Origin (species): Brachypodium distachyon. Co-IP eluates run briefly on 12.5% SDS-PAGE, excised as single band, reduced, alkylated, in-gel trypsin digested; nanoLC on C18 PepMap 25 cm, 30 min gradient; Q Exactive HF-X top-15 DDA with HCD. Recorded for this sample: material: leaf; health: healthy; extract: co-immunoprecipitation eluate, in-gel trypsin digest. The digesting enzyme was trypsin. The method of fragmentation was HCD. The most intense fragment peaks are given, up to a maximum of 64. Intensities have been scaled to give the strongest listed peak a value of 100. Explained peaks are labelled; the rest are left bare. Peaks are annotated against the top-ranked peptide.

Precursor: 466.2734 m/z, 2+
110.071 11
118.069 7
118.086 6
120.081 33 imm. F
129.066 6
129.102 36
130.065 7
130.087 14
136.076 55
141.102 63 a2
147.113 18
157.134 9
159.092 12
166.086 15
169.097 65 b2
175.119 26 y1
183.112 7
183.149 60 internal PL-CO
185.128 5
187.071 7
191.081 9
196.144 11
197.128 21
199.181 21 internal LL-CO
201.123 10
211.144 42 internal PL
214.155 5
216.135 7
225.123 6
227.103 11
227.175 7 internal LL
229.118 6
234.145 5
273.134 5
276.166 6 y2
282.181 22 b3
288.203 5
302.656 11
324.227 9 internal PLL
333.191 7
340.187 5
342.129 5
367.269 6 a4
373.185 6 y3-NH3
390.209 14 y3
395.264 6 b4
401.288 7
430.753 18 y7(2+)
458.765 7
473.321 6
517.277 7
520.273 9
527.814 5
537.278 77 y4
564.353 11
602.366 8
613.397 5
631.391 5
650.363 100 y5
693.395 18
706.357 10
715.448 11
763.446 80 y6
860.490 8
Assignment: APLLFNTR
Estimated confidence: confident, 99%
Other candidates: nothing close
Modified residues: none
Theoretical neutral mass: 930.5287 Da
Intensity explained: 59%
Bond coverage: 7 of 7
From protein: Small ribosomal subunit protein eS1 (LOC100826559, I1HW94)
Position in protein: 34-41
Organism: Brachypodium distachyon
Neutral mass: 930.532 Da